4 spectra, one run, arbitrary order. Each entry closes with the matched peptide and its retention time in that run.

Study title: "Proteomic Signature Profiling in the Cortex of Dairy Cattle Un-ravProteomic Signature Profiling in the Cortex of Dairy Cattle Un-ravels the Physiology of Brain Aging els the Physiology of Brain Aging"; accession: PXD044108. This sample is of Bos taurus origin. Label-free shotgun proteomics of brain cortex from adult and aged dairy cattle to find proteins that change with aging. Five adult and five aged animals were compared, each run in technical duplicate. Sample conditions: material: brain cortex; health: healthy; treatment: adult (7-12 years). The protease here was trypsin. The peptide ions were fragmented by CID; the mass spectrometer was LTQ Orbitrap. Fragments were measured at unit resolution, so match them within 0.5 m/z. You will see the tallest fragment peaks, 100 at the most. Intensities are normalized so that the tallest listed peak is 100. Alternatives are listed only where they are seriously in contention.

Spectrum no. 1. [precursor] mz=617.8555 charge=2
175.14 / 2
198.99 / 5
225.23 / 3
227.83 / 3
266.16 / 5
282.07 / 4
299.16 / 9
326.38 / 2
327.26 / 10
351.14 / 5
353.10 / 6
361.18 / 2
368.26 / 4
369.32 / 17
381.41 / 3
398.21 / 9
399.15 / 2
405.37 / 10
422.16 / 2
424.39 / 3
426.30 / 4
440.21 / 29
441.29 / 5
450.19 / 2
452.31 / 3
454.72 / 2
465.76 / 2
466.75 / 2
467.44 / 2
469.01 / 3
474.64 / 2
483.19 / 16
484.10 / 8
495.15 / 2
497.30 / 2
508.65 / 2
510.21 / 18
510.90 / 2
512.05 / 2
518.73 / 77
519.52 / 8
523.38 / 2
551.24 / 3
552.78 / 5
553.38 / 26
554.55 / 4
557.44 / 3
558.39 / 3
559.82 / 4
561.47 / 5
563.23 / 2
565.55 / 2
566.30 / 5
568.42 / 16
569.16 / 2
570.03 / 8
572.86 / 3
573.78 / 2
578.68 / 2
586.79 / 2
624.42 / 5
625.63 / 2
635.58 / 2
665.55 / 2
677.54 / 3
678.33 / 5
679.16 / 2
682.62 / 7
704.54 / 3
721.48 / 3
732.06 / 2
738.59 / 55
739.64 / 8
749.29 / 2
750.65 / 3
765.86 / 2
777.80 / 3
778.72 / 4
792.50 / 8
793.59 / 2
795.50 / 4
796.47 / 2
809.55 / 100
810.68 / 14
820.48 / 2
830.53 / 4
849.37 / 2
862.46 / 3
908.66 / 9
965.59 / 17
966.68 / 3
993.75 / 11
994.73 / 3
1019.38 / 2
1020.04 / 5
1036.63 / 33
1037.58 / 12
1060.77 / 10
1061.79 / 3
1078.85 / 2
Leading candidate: RVATAAPAAPGPR
How sure: 0.95
Peak assignments:
  175.14 y1 +R
  426.30 y4 +PGP
  497.30 y5 +A
  568.42 y6 +A
  665.55 y7 +P
  908.66 y10 +TAA
  327.26 b3 +RVA
  738.59 b8
  809.55 b9 +A
  405.37 b9(2+)
  1060.77 b12 +PGP
  553.38 b6-17
  721.48 b8-17
  792.50 b9-17
  299.16 a3
  554.55 b6-17 iso1
  739.64 b8 iso1
  793.59 b9-17 iso1
  810.68 b9 iso1
Retention time: 72.0 min

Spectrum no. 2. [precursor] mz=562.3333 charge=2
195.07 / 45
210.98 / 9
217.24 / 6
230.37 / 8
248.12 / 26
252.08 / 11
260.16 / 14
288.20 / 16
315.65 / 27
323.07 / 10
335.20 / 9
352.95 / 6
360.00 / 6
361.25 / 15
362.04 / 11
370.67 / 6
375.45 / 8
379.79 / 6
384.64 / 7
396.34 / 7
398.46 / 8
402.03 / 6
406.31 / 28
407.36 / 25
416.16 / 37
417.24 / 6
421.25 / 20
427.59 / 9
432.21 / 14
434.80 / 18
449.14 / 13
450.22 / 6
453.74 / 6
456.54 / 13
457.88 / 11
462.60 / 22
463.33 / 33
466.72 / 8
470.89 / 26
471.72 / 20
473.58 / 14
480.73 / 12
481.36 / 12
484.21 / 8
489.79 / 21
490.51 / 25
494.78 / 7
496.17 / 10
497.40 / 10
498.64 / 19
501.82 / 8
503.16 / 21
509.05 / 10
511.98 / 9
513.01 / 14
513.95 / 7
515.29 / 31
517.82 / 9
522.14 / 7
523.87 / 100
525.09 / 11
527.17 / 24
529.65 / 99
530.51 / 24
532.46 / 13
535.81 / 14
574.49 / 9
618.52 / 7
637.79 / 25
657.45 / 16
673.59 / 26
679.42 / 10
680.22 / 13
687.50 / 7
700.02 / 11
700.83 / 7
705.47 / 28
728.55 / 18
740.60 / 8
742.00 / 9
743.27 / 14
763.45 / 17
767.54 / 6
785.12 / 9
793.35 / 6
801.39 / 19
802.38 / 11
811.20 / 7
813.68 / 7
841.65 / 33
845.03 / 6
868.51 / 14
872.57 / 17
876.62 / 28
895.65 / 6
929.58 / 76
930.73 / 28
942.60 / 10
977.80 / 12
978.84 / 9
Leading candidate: GHGAKVAAALTK
How sure: 0.99
Peak assignments:
  248.12 y2 +TK
  361.25 y3 +L
  432.21 y4 +A
  503.16 y5 +A
  574.49 y6 +A
  673.59 y7 +V
  801.39 y8 +K
  872.57 y9 +A
  929.58 y10 +G
  195.07 b2 +GH
  252.08 b3 +G
  323.07 b4 +A
  763.45 b9
  876.62 b10 +L
  802.38 y8 iso1
  930.73 y10 iso1
Retention time: 37.8 min

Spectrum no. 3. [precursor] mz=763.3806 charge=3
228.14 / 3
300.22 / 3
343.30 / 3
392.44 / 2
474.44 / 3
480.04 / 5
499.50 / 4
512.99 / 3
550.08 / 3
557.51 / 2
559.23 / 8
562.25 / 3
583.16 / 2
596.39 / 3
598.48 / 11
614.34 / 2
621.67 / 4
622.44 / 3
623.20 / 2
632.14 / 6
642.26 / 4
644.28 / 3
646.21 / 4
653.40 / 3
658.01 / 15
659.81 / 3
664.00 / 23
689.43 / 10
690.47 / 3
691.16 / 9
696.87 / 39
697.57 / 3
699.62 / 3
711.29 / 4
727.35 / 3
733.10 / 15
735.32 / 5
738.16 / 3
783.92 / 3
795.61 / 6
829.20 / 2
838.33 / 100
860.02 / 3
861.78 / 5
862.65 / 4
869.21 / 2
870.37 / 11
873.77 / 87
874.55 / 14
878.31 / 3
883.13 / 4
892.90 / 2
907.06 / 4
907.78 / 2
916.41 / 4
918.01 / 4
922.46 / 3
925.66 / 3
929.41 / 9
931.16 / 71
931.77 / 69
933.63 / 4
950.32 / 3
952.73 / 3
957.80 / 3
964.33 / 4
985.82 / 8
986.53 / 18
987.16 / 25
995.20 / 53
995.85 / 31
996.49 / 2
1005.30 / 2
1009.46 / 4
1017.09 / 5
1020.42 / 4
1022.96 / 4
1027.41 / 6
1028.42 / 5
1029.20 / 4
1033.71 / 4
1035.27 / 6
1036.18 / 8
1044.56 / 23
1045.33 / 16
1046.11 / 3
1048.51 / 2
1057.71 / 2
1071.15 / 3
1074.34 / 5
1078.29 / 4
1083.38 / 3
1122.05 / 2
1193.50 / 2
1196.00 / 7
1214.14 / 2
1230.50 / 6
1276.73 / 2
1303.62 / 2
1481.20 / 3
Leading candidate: SLVQDAPLSDC[+57.0215]TERIEGLER
How sure: 0.99
Peak assignments:
  689.43 y11(2+)
  733.10 y12(2+) +S
  838.33 y14(2+) +PL
  873.77 y15(2+) +A
  931.16 y16(2+) +D
  995.20 y17(2+) +Q
  664.00 y17(3+)
  1044.56 y18(2+) +V
  696.87 y18(3+)
  300.22 b3 +SLV
  614.34 b6 +QDA
  711.29 b7 +P
  658.01 y17-18(3+) or y17-17(3+)
  691.16 y18-17(3+) or y18-18(3+)
Retention time: 110.9 min

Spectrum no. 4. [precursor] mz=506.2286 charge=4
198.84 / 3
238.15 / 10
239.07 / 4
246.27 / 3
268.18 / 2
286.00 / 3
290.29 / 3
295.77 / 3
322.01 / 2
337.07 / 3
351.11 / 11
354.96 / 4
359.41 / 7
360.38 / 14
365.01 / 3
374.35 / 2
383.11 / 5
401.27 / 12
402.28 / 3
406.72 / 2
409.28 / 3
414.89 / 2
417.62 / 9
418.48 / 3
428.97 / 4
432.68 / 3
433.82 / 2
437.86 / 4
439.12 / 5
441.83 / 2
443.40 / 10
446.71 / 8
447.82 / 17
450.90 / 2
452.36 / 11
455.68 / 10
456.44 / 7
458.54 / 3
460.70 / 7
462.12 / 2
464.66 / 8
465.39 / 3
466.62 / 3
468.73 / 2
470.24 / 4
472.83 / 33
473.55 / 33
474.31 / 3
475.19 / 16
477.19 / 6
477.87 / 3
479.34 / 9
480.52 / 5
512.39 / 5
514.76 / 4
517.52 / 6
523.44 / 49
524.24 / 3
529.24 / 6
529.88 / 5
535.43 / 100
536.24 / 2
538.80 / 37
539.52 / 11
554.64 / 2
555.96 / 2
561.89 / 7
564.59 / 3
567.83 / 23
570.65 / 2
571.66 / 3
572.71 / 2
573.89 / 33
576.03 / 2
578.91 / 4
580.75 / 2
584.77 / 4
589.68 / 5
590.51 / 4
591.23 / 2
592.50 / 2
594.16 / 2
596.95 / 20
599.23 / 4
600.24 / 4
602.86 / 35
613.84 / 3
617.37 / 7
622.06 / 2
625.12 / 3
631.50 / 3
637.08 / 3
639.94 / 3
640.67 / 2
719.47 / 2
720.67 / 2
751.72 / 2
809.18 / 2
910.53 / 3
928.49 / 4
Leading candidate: ESSDSTHTTIEDEDTKAR
How sure: 0.99
Peak assignments:
  246.27 y2 +AR
  475.19 y4 +TK
  238.15 y4(2+)
  360.38 y6(2+) +ED
  417.62 y7(2+) +D
  538.80 y9(2+) +IE
  472.83 y12(3+) +HTT
  535.43 y14(3+) +ST
  573.89 y15(3+) +D
  602.86 y16(3+) +S
  473.55 b9(2+)
  401.27 b4-18
  464.66 b9-18(2+)
  402.28 b4-18 iso1
Retention time: 40.1 min